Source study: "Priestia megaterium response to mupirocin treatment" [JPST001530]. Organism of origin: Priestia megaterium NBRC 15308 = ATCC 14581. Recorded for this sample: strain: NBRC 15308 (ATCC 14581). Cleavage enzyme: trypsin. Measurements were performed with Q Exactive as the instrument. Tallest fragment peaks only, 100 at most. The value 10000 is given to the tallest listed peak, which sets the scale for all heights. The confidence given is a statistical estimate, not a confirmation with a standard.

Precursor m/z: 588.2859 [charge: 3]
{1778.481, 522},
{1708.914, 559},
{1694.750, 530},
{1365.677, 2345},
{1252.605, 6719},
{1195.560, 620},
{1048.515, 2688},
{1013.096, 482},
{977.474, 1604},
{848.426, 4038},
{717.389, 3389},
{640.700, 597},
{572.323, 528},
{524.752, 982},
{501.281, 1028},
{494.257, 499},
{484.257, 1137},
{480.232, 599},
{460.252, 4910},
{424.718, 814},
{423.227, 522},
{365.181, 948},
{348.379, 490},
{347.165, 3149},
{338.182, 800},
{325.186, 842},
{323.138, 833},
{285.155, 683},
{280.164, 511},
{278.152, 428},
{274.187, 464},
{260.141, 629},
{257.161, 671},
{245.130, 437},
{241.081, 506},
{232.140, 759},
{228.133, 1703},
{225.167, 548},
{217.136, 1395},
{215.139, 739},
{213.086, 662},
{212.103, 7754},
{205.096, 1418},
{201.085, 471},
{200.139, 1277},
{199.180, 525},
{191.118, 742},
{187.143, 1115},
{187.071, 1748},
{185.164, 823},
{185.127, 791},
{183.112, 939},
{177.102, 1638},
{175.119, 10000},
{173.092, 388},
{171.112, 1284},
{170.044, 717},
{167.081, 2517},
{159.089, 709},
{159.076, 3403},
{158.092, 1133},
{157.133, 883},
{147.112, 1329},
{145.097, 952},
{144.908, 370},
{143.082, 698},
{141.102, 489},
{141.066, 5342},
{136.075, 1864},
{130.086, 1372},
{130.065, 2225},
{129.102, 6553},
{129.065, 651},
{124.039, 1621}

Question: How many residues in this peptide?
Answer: 16 amino acid residues.

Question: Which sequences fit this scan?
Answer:
  GEPNLGFAEMKEIGDR (confidence 99%)

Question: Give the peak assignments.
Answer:
| m/z | ion |
|---|---|
| 158.092 | y1-NH3 |
| 159.076 | a2 |
| 171.112 | internal-LG |
| 173.092 | internal-AE-CO |
| 175.119 | y1 |
| 177.102 | internal-GF-CO |
| 187.071 | b2 |
| 200.139 | internal-NL-CO |
| 201.085 | internal-AE |
| 205.096 | internal-GF |
| 212.103 | internal-PN |
| 228.133 | internal-NL |
| 260.141 | internal-MK |
| 285.155 | internal-NLG |
| 325.186 | internal-PNL |
| 347.165 | y3 |
| 424.718 | y7^2 |
| 460.252 | y4 |
| 480.232 | y8-H2O^2 |
| 524.752 | y9^2 |
| 717.389 | y6 |
| 848.426 | y7 |
| 977.474 | y8 |
| 1048.515 | y9 |
| 1195.560 | y10 |
| 1252.605 | y11 |
| 1365.677 | y12 |

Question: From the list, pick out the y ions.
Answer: y1, y3, y4, y6, y7, y8, y9, y10, y11 and y12.